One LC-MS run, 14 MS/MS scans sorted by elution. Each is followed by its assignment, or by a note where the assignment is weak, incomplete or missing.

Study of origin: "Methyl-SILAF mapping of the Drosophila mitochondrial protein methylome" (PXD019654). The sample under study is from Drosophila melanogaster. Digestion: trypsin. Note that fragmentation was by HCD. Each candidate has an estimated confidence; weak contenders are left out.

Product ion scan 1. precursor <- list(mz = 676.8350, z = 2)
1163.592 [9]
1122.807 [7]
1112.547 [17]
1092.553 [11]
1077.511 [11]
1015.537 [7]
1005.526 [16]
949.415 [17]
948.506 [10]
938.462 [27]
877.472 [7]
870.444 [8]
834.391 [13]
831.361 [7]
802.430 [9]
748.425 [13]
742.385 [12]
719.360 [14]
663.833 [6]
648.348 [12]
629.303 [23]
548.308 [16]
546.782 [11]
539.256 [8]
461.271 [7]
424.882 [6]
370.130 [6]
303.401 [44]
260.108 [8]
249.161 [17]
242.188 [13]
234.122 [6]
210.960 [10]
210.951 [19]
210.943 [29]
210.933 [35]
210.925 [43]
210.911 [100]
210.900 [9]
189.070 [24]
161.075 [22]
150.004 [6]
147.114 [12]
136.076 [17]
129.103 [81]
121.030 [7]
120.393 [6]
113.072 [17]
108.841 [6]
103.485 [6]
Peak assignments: y1-H2O (129.103) | y1 (147.114) | a2 (161.075) | b2 (189.070) | b3 (260.108) | y4 (461.271) | y11 2+ (546.782) | y5 (548.308) | y7 (748.425) | y8 (877.472) | y9 (948.506) | y10 (1005.526) | y11 (1092.553) | y12 (1163.592)
Call: GMASGAESISGKEK selected as M+1
Confidence: high, 99%
Mods: none
Monoisotopic mass: 1350.6449 Da
Bonds covered: 9 of 13

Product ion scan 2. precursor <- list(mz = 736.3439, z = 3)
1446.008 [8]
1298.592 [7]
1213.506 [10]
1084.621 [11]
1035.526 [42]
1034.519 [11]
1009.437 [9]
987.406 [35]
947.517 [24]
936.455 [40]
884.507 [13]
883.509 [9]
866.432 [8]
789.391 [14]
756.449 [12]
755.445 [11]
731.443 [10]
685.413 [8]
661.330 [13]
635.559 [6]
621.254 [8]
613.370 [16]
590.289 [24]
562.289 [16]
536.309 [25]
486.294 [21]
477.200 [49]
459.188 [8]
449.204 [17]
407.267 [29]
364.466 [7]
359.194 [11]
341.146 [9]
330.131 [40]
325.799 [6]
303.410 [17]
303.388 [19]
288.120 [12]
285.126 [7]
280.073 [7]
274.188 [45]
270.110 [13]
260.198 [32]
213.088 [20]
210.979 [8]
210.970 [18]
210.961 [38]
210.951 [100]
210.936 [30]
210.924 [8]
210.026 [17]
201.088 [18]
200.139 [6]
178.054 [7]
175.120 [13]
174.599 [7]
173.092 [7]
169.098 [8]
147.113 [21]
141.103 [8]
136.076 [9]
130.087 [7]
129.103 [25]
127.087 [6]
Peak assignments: y1 (175.120) | y2 (274.188) | b4 (341.146) | y5 (590.289) | y6 (661.330) | y7 (789.391) | y8 (936.455) | y9 (1035.526)
Call: AGPDGGDGGHGGHVVFQASNDVR selected as M+1
Confidence: fairly high, 90%
Mods: none
Monoisotopic mass: 2204.9948 Da
Bonds covered: 8 of 22

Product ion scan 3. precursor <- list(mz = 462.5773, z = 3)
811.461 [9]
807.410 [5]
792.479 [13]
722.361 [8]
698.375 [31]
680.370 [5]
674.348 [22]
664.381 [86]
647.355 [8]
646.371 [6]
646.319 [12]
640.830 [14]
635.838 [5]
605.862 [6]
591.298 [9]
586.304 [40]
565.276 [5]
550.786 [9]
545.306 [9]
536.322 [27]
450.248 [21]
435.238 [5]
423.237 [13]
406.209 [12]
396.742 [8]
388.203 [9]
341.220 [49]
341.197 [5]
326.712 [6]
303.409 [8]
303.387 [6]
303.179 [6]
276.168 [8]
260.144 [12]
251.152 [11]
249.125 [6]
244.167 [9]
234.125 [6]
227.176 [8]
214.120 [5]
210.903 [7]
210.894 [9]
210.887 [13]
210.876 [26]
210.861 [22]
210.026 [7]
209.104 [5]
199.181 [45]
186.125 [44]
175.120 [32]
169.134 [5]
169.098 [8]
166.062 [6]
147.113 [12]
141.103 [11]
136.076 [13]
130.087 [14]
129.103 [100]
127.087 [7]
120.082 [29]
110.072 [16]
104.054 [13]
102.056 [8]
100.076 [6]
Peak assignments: immonium E (102.056) | immonium H (110.072) | immonium F (120.082) | y1 (175.120) | a2 (186.125) | b2 (214.120) | y2 (303.179) | y3 (450.248) | y8 2+ (550.786) | y4 (565.276) | y9 2+ (586.304) | y10 2+ (635.838) | y6 (807.410)
Call: NVAHRLEDFQR selected as M+1
Confidence: high, 99%
Mods: none
Monoisotopic mass: 1383.7007 Da
Bonds covered: 8 of 10

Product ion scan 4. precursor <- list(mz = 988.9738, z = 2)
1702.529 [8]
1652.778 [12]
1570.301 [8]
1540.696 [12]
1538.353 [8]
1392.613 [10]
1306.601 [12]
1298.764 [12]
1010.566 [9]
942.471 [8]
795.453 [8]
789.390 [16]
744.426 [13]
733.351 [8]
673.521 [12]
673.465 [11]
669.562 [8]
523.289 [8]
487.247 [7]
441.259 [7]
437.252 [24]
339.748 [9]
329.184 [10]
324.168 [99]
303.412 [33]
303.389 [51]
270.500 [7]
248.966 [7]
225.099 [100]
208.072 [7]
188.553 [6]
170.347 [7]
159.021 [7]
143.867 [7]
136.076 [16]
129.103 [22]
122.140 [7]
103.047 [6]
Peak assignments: y1-H2O (129.103) | b2 (225.099) | b3 (324.168) | b4 (437.252) | y4 (523.289) | y6 (789.390) | b11-H2O (1306.601) | y11 (1392.613) | y13 (1652.778)
Call: SHVIFSSQWDHEFTQK selected as M+1
Confidence: fairly high, 90%
Mods: none
Monoisotopic mass: 1974.9224 Da
Bonds covered: 6 of 15

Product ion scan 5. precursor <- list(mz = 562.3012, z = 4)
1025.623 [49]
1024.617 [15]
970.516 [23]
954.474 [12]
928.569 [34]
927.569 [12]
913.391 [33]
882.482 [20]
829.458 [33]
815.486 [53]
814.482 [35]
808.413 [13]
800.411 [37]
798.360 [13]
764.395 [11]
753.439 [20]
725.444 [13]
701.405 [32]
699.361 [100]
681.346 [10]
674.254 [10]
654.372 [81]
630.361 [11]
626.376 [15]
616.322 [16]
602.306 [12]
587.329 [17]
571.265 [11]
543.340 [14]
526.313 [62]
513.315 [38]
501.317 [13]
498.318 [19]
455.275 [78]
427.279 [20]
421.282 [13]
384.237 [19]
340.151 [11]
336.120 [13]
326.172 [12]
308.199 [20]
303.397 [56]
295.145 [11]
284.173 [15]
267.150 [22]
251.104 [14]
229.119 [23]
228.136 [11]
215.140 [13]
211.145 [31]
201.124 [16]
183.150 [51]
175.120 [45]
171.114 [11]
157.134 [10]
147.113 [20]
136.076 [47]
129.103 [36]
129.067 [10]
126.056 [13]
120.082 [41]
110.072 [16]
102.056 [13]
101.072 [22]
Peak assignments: immonium Q (101.072) | immonium E (102.056) | immonium H (110.072) | immonium F (120.082) | y1-H2O (129.103) | immonium Y (136.076) | y1 (147.113) | y2-NH3 (267.150) | y2 (284.173) | internal-DYG (336.120) | b3 (384.237) | a4 (427.279) | b4 (455.275) | a5 (498.318) | b5 (526.313) | y5 (602.306) | a6 (626.376) | b6 (654.372) | y12 2+ (681.346) | y6 (699.361) | a7 (725.444) | b7 (753.439) | b14-NH3 2+ (764.395) | y7 (800.411) | b8 (882.482) | y9 (970.516)
Call: RLNAAQVELDYGLTPGNFHK selected as M+3
Confidence: high, 99%
Mods: none
Monoisotopic mass: 2242.1495 Da
Bonds covered: 12 of 19

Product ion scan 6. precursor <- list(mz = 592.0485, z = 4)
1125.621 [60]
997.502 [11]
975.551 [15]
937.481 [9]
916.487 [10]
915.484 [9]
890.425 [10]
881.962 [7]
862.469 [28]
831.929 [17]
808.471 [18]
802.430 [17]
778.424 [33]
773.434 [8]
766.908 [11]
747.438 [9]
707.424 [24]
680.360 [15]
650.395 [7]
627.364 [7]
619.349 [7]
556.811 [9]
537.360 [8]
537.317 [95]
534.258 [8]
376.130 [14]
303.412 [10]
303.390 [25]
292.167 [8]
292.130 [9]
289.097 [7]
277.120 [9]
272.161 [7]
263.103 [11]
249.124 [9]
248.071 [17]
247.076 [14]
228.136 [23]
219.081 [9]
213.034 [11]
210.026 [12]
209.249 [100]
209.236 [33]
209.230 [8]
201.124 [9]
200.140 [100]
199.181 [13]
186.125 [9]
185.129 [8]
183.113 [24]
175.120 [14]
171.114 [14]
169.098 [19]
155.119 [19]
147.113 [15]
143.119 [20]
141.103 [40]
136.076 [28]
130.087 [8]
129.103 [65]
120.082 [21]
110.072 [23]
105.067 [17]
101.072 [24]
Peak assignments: immonium Q (101.072) | immonium H (110.072) | immonium F (120.082) | immonium Y (136.076) | y1 (175.120) | a2 (200.140) | b2 (228.136) | internal-SAL (272.161) | internal-SC(+57.02)Q (376.130) | y11 2+ (627.364) | y7 (778.424) | y14 2+ (831.929) | y8 (915.484) | y8 isotope (916.487) | y10 (1125.621)
Call: NISC(+57.02)QVDMYKPLHGSALFQR selected as M+1
Confidence: fairly high, 90%
Mods: carbamidomethylation on C4
Monoisotopic mass: 2363.1515 Da
Bonds covered: 7 of 19

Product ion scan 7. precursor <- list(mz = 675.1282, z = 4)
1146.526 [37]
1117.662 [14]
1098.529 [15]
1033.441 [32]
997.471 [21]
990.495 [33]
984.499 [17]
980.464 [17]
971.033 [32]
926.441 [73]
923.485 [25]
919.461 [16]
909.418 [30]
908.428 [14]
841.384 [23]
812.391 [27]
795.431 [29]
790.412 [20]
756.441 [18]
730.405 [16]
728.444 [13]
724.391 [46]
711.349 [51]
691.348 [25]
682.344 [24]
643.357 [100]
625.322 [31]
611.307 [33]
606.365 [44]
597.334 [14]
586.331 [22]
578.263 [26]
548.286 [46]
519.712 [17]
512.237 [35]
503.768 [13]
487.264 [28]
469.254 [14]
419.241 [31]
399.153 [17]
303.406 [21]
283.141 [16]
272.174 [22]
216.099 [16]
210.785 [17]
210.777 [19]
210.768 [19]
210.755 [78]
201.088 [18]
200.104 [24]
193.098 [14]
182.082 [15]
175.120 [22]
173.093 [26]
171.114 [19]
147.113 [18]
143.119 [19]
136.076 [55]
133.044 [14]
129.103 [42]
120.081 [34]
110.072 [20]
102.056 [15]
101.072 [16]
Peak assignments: immonium E (102.056) | immonium H (110.072) | y1-H2O (129.103) | immonium Y (136.076) | y1 (147.113) | internal-GGT (216.099) | b5-H2O (469.254) | b5 (487.264) | b6 (586.331) | y5 (606.365) | b7 (643.357) | a8 (728.444) | b8 (756.441) | b17 2+ (790.412) | y19 2+ (971.033) | y10 (1117.662)
Call: RAASTVGLGGTDLSGHVVGELLPYAKK selected as M+1
Confidence: fairly high, 90%
Mods: none
Monoisotopic mass: 2695.4657 Da
Bonds covered: 7 of 26

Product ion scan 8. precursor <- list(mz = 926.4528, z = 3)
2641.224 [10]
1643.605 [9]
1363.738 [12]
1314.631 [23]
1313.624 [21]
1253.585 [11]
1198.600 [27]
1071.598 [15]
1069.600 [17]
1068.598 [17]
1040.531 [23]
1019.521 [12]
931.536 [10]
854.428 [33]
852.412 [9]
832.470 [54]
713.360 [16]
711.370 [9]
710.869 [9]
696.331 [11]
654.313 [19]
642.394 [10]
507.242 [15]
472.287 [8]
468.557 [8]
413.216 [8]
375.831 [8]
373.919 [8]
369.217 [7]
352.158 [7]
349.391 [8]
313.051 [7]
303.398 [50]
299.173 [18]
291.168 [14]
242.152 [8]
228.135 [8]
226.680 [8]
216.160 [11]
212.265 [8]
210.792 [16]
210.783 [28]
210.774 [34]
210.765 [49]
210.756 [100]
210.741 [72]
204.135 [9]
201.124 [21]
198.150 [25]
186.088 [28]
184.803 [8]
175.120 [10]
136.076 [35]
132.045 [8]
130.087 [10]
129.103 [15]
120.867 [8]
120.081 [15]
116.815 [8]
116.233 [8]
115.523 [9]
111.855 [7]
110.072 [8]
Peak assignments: immonium F (120.081) | y1-H2O (129.103) | y1-NH3 (130.087) | immonium Y (136.076) | b2 (186.088) | y2 (204.135) | y3 (291.168) | b3 (299.173) | b4 (413.216) | y5 (507.242) | y6 (654.313) | b7-NH3 (696.331) | b7 (713.360) | y8 (854.428) | y10 (1040.531) | y12 (1198.600) | y13 (1313.624) | y13 isotope (1314.631)
Call: ANINSNVTTYNASIDGTSVSLFSESGK selected as M+1
Confidence: fairly high, 85%
Mods: none
Monoisotopic mass: 2775.3199 Da
Bonds covered: 12 of 26

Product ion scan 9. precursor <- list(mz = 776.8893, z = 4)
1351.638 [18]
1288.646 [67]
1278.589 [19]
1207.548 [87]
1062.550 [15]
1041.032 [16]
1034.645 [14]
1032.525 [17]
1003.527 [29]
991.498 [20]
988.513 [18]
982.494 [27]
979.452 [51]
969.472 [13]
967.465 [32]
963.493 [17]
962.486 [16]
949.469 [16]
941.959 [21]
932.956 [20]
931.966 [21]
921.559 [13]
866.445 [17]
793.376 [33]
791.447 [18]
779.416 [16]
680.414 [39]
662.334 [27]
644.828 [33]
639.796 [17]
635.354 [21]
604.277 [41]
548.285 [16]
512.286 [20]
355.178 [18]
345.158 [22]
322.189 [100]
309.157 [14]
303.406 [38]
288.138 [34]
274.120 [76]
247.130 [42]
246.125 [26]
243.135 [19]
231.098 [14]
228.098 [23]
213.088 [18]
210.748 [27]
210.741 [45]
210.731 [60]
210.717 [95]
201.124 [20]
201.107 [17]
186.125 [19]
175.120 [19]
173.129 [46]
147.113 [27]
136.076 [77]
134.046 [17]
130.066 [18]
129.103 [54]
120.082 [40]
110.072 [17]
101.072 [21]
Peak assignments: immonium Q (101.072) | immonium F (120.082) | immonium Y (136.076) | y1 (175.120) | a2 (231.098) | y2 (322.189) | y11 2+ (644.828) | y14 2+ (779.416) | y8 (962.486) | y8 isotope (963.493) | y11 (1288.646)
Call: EEYRKDFYQGVMGVIPTQGKPWGDFR selected as M+1
Confidence: low, 60%

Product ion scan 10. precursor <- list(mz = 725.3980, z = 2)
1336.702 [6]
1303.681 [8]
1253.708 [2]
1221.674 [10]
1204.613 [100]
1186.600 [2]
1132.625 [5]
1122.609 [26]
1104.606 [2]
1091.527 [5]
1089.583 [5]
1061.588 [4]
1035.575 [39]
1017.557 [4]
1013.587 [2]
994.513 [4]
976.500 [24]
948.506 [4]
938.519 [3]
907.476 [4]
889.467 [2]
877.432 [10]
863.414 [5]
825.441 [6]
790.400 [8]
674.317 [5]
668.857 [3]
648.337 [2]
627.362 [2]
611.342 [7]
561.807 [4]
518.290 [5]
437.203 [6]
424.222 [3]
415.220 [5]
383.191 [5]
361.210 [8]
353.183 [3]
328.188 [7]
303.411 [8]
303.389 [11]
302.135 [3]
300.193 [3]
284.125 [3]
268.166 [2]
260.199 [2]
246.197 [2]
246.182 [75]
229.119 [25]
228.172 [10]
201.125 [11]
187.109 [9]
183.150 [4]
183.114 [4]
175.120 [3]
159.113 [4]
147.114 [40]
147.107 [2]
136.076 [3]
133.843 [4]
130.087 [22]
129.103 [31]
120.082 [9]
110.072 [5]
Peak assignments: y1-H2O (129.103) | y1-NH3 (130.087) | y1 (147.114) | internal-VS-CO (159.113) | internal-VS (187.109) | a2 (201.125) | y2-H2O (228.172) | b2 (229.119) | y2 (246.182) | internal-DVS-H2O (284.125) | a3 (300.193) | internal-DVS (302.135) | b3 (328.188) | y3 (361.210) | b4 (415.220) | y9 2+ (518.290) | y10 2+ (561.807) | y11 2+ (611.342) | y12 2+ (668.857) | y7 (825.441) | b8 (863.414) | y8 (938.519) | a9 (948.506) | b9 (976.500) | y9-H2O (1017.557) | y9 (1035.575) | a10 (1061.588) | b10 (1089.583) | y10-H2O (1104.606) | y10 (1122.609) | b11-H2O (1186.600) | b11 (1204.613) | y11 (1221.674) | b12 (1303.681) | y12 (1336.702)
Call: LDVSPISEIIDVK and a sodium ion in place of a proton (+21.982 Da), position not fixed by the fragments
Confidence: fairly high, 90%

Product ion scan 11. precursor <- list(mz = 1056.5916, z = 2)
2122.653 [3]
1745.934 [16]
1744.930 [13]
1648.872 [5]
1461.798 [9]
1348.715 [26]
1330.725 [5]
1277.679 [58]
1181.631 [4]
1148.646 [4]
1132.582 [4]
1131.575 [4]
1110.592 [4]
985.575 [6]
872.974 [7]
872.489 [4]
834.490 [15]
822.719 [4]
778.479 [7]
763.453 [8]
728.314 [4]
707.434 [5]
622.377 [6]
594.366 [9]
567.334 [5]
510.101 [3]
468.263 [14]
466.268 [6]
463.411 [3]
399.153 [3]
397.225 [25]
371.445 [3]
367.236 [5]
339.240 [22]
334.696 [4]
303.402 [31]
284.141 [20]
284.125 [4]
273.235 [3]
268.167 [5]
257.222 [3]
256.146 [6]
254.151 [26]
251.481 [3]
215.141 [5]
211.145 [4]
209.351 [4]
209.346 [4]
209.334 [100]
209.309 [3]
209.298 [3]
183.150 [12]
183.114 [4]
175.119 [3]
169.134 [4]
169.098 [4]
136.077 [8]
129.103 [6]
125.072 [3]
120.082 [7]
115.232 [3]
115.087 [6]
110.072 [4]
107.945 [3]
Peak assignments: a2 (129.103) | immonium Y (136.077) | b3 (254.151) | internal-GPL (268.167) | a4 (339.240) | b4 (367.236) | internal-LPW (397.225) | y4 (466.268) | internal-PWLA (468.263) | y5 (594.366) | b7 (763.453) | y7 (778.479) | b8 (834.490) | y16 2+ (872.974) | y12 (1277.679) | y13 (1348.715) | y14 (1461.798) | y16 (1744.930) | y16 isotope (1745.934)
Call: VGPLPWLAPATDDAIKGYVK selected as M+1
Confidence: fairly high, 90%
Mods: none
Monoisotopic mass: 2110.1463 Da
Bonds covered: 8 of 19

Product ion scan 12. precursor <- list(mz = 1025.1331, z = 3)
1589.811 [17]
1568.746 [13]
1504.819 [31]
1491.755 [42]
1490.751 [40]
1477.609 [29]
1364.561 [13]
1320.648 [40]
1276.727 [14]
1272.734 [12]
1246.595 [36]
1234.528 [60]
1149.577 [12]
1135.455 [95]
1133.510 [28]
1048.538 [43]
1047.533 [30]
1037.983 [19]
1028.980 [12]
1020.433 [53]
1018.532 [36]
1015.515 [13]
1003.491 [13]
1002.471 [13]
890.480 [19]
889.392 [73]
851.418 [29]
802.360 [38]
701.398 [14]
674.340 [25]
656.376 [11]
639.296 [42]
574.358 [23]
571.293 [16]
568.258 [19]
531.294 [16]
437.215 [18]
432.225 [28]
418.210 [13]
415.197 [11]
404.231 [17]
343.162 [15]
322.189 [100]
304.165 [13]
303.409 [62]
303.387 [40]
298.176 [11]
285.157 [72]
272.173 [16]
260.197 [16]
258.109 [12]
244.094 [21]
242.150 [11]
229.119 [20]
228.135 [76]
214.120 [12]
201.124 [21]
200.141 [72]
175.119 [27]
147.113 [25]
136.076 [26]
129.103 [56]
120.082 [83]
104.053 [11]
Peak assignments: immonium M (104.053) | immonium F (120.082) | immonium Y (136.076) | y1 (175.119) | y2 (322.189) | internal-NEV (343.162) | internal-AQNT (415.197) | y3 (437.215) | y4 (568.258) | y5 (639.296) | y6 (802.360) | y7 (889.392) | b9 (1002.471) | y8 (1020.433) | b10 (1133.510) | y9 (1135.455) | y10 (1234.528) | b11 (1246.595) | y12 (1477.609)
Call: LKDAQNTC(+57.02)AMLTTFNEVDMSYAMDFR selected as M+1
Confidence: high, 98%
Mods: carbamidomethylation on C8
Monoisotopic mass: 3071.3497 Da
Bonds covered: 14 of 25

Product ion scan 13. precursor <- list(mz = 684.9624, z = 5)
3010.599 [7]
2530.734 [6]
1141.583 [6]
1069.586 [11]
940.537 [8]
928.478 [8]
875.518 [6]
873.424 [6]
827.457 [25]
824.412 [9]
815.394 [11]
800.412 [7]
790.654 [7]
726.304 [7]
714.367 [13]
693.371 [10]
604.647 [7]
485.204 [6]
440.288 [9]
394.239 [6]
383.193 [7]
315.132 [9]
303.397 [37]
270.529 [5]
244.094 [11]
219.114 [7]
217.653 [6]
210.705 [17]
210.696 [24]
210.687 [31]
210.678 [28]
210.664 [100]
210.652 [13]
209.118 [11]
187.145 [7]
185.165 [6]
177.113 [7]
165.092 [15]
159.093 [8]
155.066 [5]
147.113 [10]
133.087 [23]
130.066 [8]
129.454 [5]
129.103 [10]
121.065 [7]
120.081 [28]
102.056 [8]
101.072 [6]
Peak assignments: immonium Q (101.072) | immonium E (102.056) | immonium F (120.081) | y1-H2O (129.103) | y1 (147.113) | y3-H2O 2+ (159.093) | b3-H2O 2+ (177.113) | y7-NH3 2+ (394.239) | b6 (714.367) | b7 (827.457) | y8 (875.518) | b8 (940.537) | b9 (1069.586)
Call: KLEDIDLIEINEAFAAQTLAC(+57.02)ADALKLDTSK selected as M+1
Confidence: low, 55%

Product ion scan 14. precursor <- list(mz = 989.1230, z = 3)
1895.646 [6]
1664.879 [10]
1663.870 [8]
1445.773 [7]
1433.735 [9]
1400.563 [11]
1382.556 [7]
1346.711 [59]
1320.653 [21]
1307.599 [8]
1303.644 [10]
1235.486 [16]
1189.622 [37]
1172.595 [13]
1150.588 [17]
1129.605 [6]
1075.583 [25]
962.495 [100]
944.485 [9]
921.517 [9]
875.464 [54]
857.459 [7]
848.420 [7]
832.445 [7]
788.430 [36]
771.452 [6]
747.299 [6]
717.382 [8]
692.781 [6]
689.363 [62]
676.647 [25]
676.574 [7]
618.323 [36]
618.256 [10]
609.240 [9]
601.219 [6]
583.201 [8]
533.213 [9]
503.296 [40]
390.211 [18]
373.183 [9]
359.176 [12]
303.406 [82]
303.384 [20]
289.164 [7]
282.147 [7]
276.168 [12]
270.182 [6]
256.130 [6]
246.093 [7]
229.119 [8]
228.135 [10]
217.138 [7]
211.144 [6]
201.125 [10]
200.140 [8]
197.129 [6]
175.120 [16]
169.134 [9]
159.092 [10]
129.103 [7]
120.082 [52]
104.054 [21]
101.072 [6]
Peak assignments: a1 (101.072) | immonium M (104.054) | immonium F (120.082) | y1 (175.120) | internal-NL-CO (200.140) | internal-LS (201.125) | internal-NL (228.135) | internal-DL (229.119) | internal-MN (246.093) | y2 (276.168) | internal-LMN (359.176) | y3-NH3 (373.183) | y3 (390.211) | y4 (503.296) | y5 (618.323) | y6 (689.363) | y13 2+ (717.382) | b7-H2O (747.299) | y7 (788.430) | y8-H2O (857.459) | y8 (875.464) | y9-H2O (944.485) | y9 (962.495) | y10 (1075.583) | y11-NH3 (1172.595) | y11 (1189.622) | b12-H2O (1235.486) | y12-NH3 (1303.644) | y12 (1320.653) | b13-H2O (1382.556) | b13 (1400.563)
Call: QEDSGTFNDATSFMLMNLSSVADLNTR selected as M+1
Confidence: high, 99%
Mods: none
Monoisotopic mass: 2963.3277 Da
Bonds covered: 14 of 26